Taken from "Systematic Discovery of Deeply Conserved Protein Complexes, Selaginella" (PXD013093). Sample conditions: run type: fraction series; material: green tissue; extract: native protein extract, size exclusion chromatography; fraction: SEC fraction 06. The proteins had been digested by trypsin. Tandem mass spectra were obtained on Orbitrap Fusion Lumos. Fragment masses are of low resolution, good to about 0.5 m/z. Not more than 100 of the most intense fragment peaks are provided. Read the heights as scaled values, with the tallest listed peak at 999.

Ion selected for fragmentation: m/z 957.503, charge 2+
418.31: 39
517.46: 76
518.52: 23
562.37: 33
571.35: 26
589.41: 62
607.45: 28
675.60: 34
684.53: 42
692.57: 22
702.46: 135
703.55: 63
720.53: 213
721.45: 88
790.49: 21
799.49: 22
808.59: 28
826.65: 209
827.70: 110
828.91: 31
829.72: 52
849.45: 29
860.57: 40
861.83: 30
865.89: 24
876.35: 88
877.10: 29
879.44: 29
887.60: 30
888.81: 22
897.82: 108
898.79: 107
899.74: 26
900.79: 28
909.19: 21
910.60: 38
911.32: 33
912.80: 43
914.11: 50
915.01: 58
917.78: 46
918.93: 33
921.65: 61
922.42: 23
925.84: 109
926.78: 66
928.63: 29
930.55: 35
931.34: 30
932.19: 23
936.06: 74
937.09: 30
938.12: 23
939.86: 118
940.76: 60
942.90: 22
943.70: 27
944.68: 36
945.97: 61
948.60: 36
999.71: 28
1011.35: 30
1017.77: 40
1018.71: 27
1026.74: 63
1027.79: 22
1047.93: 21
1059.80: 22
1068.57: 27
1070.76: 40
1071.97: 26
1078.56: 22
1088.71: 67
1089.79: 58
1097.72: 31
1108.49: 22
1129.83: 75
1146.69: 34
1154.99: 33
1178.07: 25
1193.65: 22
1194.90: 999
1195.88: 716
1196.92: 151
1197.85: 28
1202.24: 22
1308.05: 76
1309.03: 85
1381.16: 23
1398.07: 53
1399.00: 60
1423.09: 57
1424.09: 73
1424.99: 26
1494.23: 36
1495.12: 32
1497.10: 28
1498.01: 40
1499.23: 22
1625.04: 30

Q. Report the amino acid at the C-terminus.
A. Arginine, written R.

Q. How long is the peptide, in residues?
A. Residues: 18.

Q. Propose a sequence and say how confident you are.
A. VGTYADLPAEAPLVVENR [firm, 99%]

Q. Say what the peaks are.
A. y3 = 418.31; y4 = 517.46; y4+i = 518.52; b6-H2O = 589.41; b6 = 607.45; a7 = 692.57; b7-H2O = 702.46; b7-H2O+i = 703.55; b7 = 720.53; b7+i = 721.45; b8-H2O = 799.49; y7-H2O = 808.59; y7 = 826.65; y7+i = 827.70; a9 = 860.57; y8 = 897.82; b10-H2O = 999.71; b10 = 1017.77; b10+i = 1018.71; y9 = 1026.74; y9+i = 1027.79; b11-H2O = 1070.76; b11 = 1088.71; b11+i = 1089.79; y10 = 1097.72; y11 = 1194.90; y11+i = 1195.88; b15 = 1497.10

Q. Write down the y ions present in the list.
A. y3, y4, y7, y8, y9, y10 and y11.